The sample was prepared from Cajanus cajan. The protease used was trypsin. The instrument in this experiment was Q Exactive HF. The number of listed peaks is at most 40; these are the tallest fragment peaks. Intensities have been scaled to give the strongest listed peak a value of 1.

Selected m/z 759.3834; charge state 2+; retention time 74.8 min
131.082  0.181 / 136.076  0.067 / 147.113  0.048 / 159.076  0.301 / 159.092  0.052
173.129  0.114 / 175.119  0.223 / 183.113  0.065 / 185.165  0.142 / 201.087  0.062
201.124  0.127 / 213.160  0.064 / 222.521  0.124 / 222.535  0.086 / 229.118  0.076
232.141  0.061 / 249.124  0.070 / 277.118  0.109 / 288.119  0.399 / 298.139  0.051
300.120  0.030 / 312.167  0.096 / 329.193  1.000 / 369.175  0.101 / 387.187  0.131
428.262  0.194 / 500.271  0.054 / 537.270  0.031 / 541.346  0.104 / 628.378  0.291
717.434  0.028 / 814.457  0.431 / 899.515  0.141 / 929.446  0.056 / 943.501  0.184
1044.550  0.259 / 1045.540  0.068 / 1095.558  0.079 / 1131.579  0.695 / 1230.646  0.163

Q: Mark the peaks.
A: 329.193: y3, 1131.579: y10, 814.457: y7, 288.119: b3, 159.076: b2, 628.378: y6, 1044.550: y9, 175.119: y1, 428.262: y4, 943.501: y8, 131.082: a2, 1230.646: y11, 185.165: internal LV-CO, 387.187: b4, 201.124: internal SL, 173.129: internal SL-CO, 541.346: y5, 369.175: b4-H2O, 312.167: y3-NH3, 229.118: internal EV, 183.113: internal SL-H2O, 213.160: internal LV, 201.087: internal AE, 232.141: y2, 159.092: W immonium

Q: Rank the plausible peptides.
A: SAEVSTEWSLVPGR, 0.99

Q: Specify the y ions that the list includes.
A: y1, y2, y3, y4, y5, y6, y7, y8, y9, y10 and y11.

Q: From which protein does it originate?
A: Uncharacterized protein (KK1_013926, A0A151SUP1), residues 322 to 335.

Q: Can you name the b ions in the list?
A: b2, b3 and b4.

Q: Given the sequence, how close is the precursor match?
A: The calculated m/z comes out at 759.3834, for an error of 0.0 ppm.